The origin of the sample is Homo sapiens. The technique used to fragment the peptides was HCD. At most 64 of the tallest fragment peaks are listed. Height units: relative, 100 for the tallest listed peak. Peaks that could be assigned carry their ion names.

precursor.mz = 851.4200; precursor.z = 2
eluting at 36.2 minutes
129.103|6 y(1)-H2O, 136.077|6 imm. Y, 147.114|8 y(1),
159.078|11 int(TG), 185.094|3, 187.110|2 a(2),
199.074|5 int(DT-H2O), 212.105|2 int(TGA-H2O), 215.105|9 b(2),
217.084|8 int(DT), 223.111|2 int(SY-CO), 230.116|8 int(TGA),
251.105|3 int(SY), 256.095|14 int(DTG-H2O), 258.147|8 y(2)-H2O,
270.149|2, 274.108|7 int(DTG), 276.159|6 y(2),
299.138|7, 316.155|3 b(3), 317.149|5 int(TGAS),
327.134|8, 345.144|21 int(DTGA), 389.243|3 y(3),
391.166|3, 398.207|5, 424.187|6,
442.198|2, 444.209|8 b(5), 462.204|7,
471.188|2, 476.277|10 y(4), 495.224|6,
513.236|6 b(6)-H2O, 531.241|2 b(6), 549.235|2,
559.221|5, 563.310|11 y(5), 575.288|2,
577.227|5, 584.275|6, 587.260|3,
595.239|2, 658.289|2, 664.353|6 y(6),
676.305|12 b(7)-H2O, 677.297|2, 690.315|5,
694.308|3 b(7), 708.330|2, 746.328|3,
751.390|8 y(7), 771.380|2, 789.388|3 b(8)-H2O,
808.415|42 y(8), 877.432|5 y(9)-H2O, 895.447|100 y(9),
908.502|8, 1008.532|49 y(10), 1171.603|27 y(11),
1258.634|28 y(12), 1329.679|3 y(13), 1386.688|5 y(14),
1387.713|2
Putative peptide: VDTGASYISGSTSSIEK, confident, 99%
Mods: none; Calculated monoisotopic mass: 1700.8105 Da; Explained intensity: 82%; Measured neutral mass: 1700.825 Da